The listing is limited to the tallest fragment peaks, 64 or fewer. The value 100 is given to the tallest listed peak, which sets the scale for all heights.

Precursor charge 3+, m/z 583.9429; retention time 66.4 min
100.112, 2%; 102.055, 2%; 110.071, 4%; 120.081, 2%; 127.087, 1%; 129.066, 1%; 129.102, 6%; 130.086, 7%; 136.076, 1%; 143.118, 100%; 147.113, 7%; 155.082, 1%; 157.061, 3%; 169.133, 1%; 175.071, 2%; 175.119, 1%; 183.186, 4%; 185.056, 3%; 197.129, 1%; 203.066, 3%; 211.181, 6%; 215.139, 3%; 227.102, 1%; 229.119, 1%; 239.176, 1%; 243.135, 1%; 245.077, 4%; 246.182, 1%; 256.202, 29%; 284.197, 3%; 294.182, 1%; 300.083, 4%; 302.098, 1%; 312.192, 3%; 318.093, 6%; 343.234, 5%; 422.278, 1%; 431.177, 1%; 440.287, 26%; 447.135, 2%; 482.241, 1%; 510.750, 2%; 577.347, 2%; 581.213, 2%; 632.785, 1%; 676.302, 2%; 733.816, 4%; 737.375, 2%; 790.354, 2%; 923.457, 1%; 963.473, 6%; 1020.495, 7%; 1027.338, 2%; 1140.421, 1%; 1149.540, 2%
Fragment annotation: {"y1 +K": 147.113, "y2 +V": 246.182, "y3 +P": 343.234, "y4 +P": 440.287, "y5 +H": 577.347, "y6 +C(cam)": 737.375, "y8 +PE": 963.473, "y8++": 482.241, "y9 +G": 1020.495, "y9++": 510.750, "y10 +E": 1149.540, "y11++ +D": 632.785, "y12++ +S": 676.302, "y13++ +D": 733.816, "y14++ +I": 790.354, "b2 +(cam)-II": 284.197, "y1-H2O": 129.102, "y1-NH3": 130.086, "y4-H2O": 422.278, "a1": 143.118, "a2": 256.202, "int. GP-CO": 127.087, "int. GP": 155.082, "int. PV-CO": 169.133, "int. DS-CO": 175.071, "int. DS-H2O": 185.056, "int. PV": 197.129, "int. DS": 203.066, "int. PE": 227.102, "int. ID": 229.119, "int. DE": 245.077, "int. PPV": 294.182, "int. DSD-H2O": 300.083, "int. DEG": 302.098, "int. DSD": 318.093, "int. IDSD": 431.177, "int. DSDE": 447.135, "imm. E": 102.055, "imm. H": 110.071}
Sequence: (cam)-IIDSDEGPEC(cam)HPPVK - fairly confident
Chemical formula: C74H116N20O27S
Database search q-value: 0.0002
Protein's organism: Homo sapiens

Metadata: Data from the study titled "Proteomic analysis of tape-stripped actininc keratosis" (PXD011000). Organism(s): Homo sapiens. Sample details: material: skin stratum corneum (tape strip); clinical group: normal skin. The protease used was trypsin. The peptide ions were fragmented by HCD; the mass spectrometer was Q Exactive.